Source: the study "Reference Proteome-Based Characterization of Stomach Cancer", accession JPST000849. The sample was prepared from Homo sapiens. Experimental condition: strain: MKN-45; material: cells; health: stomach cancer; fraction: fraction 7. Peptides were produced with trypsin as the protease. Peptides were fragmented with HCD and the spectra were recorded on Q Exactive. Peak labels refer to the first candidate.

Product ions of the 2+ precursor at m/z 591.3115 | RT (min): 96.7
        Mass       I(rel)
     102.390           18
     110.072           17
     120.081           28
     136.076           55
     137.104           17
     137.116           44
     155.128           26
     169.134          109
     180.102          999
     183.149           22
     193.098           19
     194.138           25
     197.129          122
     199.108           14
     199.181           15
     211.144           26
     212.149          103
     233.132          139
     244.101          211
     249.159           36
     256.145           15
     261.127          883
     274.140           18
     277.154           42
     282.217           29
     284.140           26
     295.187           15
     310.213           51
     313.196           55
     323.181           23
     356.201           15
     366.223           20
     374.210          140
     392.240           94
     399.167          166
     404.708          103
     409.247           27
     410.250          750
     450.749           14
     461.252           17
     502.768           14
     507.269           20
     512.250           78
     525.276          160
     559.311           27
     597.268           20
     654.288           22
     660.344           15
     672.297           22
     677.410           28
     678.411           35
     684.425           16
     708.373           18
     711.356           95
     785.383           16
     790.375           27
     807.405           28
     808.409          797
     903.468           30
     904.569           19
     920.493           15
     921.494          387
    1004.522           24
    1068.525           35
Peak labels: 155.13: y1, 212.15: y2, 313.20: y3, 410.25: y4, 525.28: y5, 711.36: y6, 808.41: y7, 404.71: y7++, 921.49: y8, 461.25: y8++, 1068.53: y9, 261.13: b2, 374.21: b3, 137.12: y1-H2O, 194.14: y2-H2O, 295.19: y3-H2O, 392.24: y4-H2O, 507.27: y5-H2O, 197.13: b2-CH4SO, 310.21: b3-CH4SO, 356.20: b3-H2O, 708.37: b6-CH4SO, 233.13: a2, 559.31: prec-CH4SO++, 183.15: int(LP-CO), 199.11: int(PT), 211.14: int(LP), 256.15: int(PW-CO), 284.14: int(PW), 399.17: int(PWD), 512.25: int(LPWD), 597.27: int(PWDPT), 654.29: int(PWDPTG)
First choice: IM[Oxidation]LPWDPTGK[Label:13C(6)15N(2)] (0.99)
Mods: oxidation on M2 and a heavy SILAC label on K10; Precursor mass error: +3.6 ppm; Matched intensity: 69%; Bonds covered: 9 of 9; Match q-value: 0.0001; Taxon: Homo sapiens; Measured neutral mass: 1180.608 Da